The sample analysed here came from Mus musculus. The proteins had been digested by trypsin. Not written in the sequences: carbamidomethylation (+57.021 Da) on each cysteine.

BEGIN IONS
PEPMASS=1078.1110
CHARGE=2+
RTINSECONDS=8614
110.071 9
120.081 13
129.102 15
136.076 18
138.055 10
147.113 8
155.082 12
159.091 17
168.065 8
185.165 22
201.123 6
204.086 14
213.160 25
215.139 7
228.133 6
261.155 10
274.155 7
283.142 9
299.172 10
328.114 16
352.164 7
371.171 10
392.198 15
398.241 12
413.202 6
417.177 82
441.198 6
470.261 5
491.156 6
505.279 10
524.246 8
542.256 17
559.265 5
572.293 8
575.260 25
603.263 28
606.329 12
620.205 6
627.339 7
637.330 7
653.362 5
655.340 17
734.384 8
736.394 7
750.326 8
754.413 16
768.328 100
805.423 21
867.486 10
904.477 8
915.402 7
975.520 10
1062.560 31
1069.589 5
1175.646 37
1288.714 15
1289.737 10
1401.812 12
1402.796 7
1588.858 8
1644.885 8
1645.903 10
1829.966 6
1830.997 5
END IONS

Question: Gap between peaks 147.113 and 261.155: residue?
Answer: With a residue mass of 114.043, asparagine (N) matches the gap of 114.042.

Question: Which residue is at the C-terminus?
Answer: Lysine (K).

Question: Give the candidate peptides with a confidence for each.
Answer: LVIGGAGGELIISAVAQTIMNK
P(correct): 99%

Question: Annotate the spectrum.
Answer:
y1-H2O+: 129.10
y1+: 147.11
a2+: 185.17
b2+: 213.16
IGG internal: 228.13
y2+: 261.16
VAQ internal: 299.17
y3+: 392.20
y4+: 505.28
y5+: 606.33
y6+: 734.38
b9-H2O+: 736.39
b9+: 754.41
y7+: 805.42
b10+: 867.49
y8+: 904.48
y9+: 975.52
y10+: 1062.56
parent-NH3++: 1069.59
y11+: 1175.65
y12+: 1288.71
y13+: 1401.81
y16+: 1644.89
y19+: 1829.97

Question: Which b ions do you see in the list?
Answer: b2, b9 and b10.